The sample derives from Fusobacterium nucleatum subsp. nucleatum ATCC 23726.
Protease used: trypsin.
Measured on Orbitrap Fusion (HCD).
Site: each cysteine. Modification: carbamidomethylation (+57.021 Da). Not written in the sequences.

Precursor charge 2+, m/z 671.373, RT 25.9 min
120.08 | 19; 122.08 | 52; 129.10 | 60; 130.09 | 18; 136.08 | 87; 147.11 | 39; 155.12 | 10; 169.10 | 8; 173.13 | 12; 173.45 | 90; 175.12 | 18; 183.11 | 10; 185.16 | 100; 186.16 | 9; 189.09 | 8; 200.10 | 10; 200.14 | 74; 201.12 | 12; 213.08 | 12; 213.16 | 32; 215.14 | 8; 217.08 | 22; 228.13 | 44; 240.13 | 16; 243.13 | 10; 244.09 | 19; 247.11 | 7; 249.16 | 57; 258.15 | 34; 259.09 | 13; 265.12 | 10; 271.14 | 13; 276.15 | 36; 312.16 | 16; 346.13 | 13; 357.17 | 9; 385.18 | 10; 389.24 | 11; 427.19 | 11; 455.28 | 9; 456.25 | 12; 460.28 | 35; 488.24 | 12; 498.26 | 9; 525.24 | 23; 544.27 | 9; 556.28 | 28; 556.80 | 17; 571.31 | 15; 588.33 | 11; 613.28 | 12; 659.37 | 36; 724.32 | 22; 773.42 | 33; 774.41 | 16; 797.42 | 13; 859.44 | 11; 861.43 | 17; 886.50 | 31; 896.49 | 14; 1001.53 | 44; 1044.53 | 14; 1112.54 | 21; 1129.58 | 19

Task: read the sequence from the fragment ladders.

The neutral mass calculated from the precursor m/z 671.373 and charge 2+ is 1340.731 Da.

The y series is read from the C-terminus and starts from water plus a proton (19.018):
y1 147.11: +128.09 = K
y2 276.15: +129.04 = E
y3 389.24: +113.09 = L/I
y4 460.28: +71.04 = A
y5 588.33: +128.05 = Q
y6 659.37: +71.04 = A
y7 773.42: +114.05 = N
y8 886.50: +113.08 = L/I
y9 1001.53: +115.03 = D
y10 1129.58: +128.05 = Q
The last y ion falls 212.16 short of MH+, which corresponds to a gap, perhaps L/I + V

In the b series, reading runs from the N-terminus and begins at a proton (1.007):
b2 213.16: +212.15 = a gap, perhaps L/I + V
b4 456.25: +243.09 = a gap, perhaps D + Q, or E + N, or G + W

Combined: [gap 212.15]QDLNAQALEK. These steps give only the mass of each gap. L is written for L/I.

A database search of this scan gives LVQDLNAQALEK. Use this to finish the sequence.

The gap of 212.15 is LV, calculated 212.152.
The whole peptide comes to 1340.730 Da, against 1340.731 measured.

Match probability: 0.99
Fragment annotation: 129.10 = y1-H2O | 130.09 = y1-NH3 | 147.11 = y1 | 185.16 = a2 | 213.16 = b2 | 258.15 = y2-H2O | 271.14 = internal AQA | 276.15 = y2 | 357.17 = internal QDL | 385.18 = internal NAQA | 389.24 = y3 | 456.25 = b4 | 460.28 = y4 | 556.28 = y10-H2O++ | 571.31 = y5-NH3 | 588.33 = y5 | 659.37 = y6 | 773.42 = y7 | 886.50 = y8 | 1001.53 = y9 | 1112.54 = y10-NH3 | 1129.58 = y10